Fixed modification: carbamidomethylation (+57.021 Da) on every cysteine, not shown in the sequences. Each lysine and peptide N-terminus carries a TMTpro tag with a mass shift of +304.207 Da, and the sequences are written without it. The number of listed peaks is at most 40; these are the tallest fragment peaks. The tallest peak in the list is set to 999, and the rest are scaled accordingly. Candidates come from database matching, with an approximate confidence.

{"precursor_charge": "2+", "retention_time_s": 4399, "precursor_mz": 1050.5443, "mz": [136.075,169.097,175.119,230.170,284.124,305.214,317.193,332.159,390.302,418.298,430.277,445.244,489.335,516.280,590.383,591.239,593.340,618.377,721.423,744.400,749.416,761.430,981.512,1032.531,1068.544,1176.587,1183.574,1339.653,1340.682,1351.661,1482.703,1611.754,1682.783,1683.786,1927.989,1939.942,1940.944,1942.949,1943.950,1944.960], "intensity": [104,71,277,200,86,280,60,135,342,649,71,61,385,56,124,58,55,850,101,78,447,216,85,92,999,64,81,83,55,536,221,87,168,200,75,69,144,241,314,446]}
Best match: LAEMPADSGYPAYLAAR
Reliability: 99%
Formula: C88[13C]7H147N21[15N]2O28S
Calculated monoisotopic mass: 2099.0682 Da
Error: +2.8 ppm
Backbone bonds with an ion: 13 of 16
Interpreted peaks: imm(Y) 136.075, internal-PA 169.097, y1 175.119, internal-PAD 284.124, intact tag 305.214, y3 317.193, internal-YPA 332.159, a1 390.302, b1 418.298, y4 430.277, internal-PAYL 445.244, b2 489.335, internal-PAYLA 516.280, a3 590.383, internal-PADSGY 591.239, y5 593.340, b3 618.377, a4 721.423, y7-NH3 744.400, b4 749.416, y7 761.430, y9 981.512, b7 1032.531, y10 1068.544, b9 1176.587, y11 1183.574, b10 1339.653, y13 1351.661, y14 1482.703, y15 1611.754, y16 1682.783, y16 M+1 1683.786

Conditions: Sample from Arabidopsis thaliana. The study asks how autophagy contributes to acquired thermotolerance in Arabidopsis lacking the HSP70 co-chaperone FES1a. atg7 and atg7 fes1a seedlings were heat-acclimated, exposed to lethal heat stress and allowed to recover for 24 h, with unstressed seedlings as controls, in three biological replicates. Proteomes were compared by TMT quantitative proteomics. The sample: material: seedlings; medium: MS solid medium. The protease here was trypsin. The measurements used Q Exactive HF as the mass spectrometer and HCD for fragmentation.